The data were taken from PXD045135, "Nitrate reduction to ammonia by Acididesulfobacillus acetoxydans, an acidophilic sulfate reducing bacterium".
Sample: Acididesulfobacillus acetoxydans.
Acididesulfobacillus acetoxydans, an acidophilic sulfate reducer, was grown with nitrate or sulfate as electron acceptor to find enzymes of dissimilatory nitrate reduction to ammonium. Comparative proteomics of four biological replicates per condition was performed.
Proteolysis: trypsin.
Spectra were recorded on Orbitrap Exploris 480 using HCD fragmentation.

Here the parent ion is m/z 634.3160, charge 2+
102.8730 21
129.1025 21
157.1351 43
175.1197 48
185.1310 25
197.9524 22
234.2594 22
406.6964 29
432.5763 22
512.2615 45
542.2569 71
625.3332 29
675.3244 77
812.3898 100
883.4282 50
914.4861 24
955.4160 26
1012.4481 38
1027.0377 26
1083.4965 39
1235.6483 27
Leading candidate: ALAEAHYAEHR [0.99]
Modified residues: none
Formula: C55H82N18O17
Calculated monoisotopic mass: 1266.6105 Da
Mass error: +5.4 ppm
Matched intensity: 70%
Cleavages seen: 7 of 10
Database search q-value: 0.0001
Source protein: Nucleoside diphosphate kinase (ndk, A0A8S0X3A2)
Taxon: Acididesulfobacillus acetoxydans
Stretches of unproven order: A1-L2, A8-H10
Assignments:
102.8730 21 none
129.1025 21 none
157.1351 43 a2
175.1197 48 y1
185.1310 25 b2
197.9524 22 none
234.2594 22 none
406.6964 29 y6²⁺
432.5763 22 none
512.2615 45 y4
542.2569 71 y9²⁺
625.3332 29 none
675.3244 77 y5
812.3898 100 y6
883.4282 50 y7
914.4861 24 none
955.4160 26 none
1012.4481 38 y8
1027.0377 26 none
1083.4965 39 y9
1235.6483 27 none